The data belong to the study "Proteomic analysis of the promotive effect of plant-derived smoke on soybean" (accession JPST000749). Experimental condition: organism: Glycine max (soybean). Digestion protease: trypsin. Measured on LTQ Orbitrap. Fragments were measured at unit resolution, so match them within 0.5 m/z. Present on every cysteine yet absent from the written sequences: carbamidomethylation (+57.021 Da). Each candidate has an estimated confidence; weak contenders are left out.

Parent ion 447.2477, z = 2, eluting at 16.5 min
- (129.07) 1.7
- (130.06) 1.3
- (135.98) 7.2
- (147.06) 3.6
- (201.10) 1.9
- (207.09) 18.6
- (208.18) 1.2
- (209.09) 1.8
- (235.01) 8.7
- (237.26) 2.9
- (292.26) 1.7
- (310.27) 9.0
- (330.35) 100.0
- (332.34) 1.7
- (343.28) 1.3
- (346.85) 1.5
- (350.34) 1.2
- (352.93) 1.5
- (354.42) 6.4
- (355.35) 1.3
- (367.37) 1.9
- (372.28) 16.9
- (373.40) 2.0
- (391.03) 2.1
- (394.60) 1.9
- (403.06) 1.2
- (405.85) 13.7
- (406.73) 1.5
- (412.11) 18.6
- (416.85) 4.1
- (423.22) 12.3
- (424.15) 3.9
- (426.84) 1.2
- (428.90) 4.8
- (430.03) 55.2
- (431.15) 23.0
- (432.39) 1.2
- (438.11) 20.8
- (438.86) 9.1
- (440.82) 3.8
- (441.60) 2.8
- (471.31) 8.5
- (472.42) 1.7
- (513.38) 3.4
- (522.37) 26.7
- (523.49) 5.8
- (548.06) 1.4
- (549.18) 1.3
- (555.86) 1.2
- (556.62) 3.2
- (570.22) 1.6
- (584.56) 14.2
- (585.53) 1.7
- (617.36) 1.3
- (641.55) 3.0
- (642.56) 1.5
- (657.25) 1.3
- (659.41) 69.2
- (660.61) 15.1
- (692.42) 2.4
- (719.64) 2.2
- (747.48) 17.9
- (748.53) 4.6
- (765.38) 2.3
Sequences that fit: {"AYHVLYK": "99%"}
Precursor mass error: +0.2 ppm
Share of listed intensity explained: 57%
Cleavages seen: 6 of 6
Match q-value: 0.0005
Matched peaks: y1 147.06 | a2 207.09 | y2 310.27 | y5++ 330.35 | b3 372.28 | b3 isotope 373.40 | y6++ 412.11 | y3 423.22 | y3 isotope 424.15 | b4 471.31 | b4 isotope 472.42 | y4 522.37 | y4 isotope 523.49 | y5-H2O 641.55 | y5-H2O isotope 642.56 | y5 659.41 | b6 747.48 | b6 isotope 748.53